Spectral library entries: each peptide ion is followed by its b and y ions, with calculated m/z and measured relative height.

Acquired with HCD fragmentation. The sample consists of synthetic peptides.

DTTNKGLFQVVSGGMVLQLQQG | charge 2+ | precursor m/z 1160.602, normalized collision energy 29
204.098	188	y2
332.156	167	y3
445.241	150	y4
560.267	32	b5
573.299	137	y5
602.322	52	b11++
617.289	40	b6
686.383	93	y6
702.859	103	b14++
730.373	168	b7
768.380	89	b15++
785.452	30	y7
817.914	97	b16++
874.456	38	b17++
877.441	115	b8
995.027	73	b19++
1005.500	84	b9
1030.535	38	y10
1104.568	999	b10
1117.567	64	y11
1123.086	55	b21++
1203.637	217	b11
1290.669	45	b12

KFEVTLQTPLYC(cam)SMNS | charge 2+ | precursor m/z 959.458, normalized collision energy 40
106.050	117	y1
220.093	874	y2
276.171	487	b2
351.133	115	y3
405.213	723	b3
474.263	130	b8++
504.282	765	b4
605.329	575	b5
718.413	817	b6
784.395	127	b13++
846.472	636	b7
947.520	999	b8
1157.656	356	b10

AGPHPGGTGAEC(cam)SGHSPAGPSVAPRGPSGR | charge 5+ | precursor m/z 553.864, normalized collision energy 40
129.066	144	b2
175.119	70	y1
226.119	50	b3
232.140	11	y2
287.640	4	b7++
319.172	5	y3
338.164	14	b8++
360.868	63	y11+++
363.178	195	b4
363.704	86	y7++
366.675	29	b9++
399.222	132	y8++
402.193	13	b10++
416.225	23	y4
435.906	27	y14+++
448.757	137	y9++
460.230	12	b5
466.715	15	b11++
473.247	91	y5
492.273	358	y10++
510.603	30	y16+++
517.252	19	b6
529.610	9	y17+++
540.799	197	y11++
558.620	25	y18+++
569.310	280	y12++
574.273	75	b7
604.828	164	y13++
611.964	97	y19+++
653.355	999	y14++
654.978	34	y20+++
675.321	62	b8
678.657	11	y21+++
687.286	21	b15++
696.871	486	y15++
697.664	29	y22+++
726.401	14	y7
730.802	26	b16++
732.342	226	b9
765.400	52	y16++
793.911	52	y17++
797.438	9	y8
801.712	29	y26+++
803.379	116	b10
837.427	42	y18++
843.358	7	b19++
917.442	16	y19++
932.422	37	b11
981.964	12	y20++
1236.506	9	b14

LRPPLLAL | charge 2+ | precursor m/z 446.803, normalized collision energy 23
132.102	315	y1
203.139	502	y2
232.653	6	b4++
270.192	119	b2
289.195	21	b5++
316.223	37	y3
345.737	214	b6++
381.255	581	b7++
464.298	5	b4
526.360	3	y5
577.382	339	b5
623.413	205	y6
690.466	999	b6
761.503	599	b7
779.514	9	y7

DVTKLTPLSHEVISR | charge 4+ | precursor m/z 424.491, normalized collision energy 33
175.119	495	y1
215.103	195	b2
262.151	220	y2
316.150	22	b3
346.529	138	y9+++
370.706	421	y6++
375.235	273	y3
380.212	21	y10+++
414.222	498	y7++
470.764	306	y8++
474.303	365	y4
494.288	75	y13+++
519.291	999	y9++
557.329	149	b5
569.814	218	y10++
603.346	567	y5
626.356	54	y11++
658.377	75	b6
690.404	42	y12++
717.404	167	b13++
740.405	219	y6
827.437	515	y7
940.521	143	y8
1037.574	110	y9

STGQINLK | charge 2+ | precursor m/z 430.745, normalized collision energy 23
147.113	52	y1
189.087	402	b2
246.108	4	b3
260.197	31	y2
308.195	9	y5++
336.706	27	y6++
374.167	21	b4
374.240	77	y3
387.229	123	y7++
487.251	7	b5
487.324	141	y4
601.294	3	b6
615.382	73	y5
672.404	999	y6
714.378	11	b7
773.452	40	y7

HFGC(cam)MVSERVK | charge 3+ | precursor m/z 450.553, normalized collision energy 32
147.113	70	y1
201.645	6	y3++
246.181	15	y2
251.597	37	b4++
285.135	145	b2
309.682	69	y5++
342.156	31	b3
402.282	60	y3
410.167	7	b7++
424.737	4	y7++
502.187	649	b4
504.752	16	y8++
531.325	107	y4
533.263	31	y9++
552.739	26	b9++
606.797	31	y10++
618.357	999	y5
633.227	316	b5
717.425	235	y6
732.296	19	b6
848.466	39	y7
1008.497	5	y8
1065.518	7	y9

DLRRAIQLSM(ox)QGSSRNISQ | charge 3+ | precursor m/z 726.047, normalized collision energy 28
147.076	999	y1
229.118	69	b2
234.108	635	y2
271.164	81	b4++
306.682	56	b5++
363.224	85	b6++
385.219	51	b3
427.254	152	b7++
483.796	102	b8++
527.312	215	b9++
562.262	56	y10++
600.830	68	b10++
664.859	93	b11++
693.370	225	b12++
736.886	60	b13++
780.402	52	b14++
791.401	126	y7
848.422	364	y8
896.460	104	y16++
976.481	140	y9

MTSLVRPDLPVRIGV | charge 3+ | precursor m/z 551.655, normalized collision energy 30
118.086	4	y1
175.108	2	y2
233.095	103	b2
288.192	4	y3
320.127	5	b3
320.711	50	y6++
444.293	5	y4
543.361	7	y5
561.343	34	y10++
610.877	146	y11++
640.414	65	y6
667.419	113	y12++
710.935	999	y13++
753.498	71	y7
761.459	659	y14++
768.440	3	b14++
900.461	7	b8
965.578	22	y9
1013.545	6	b9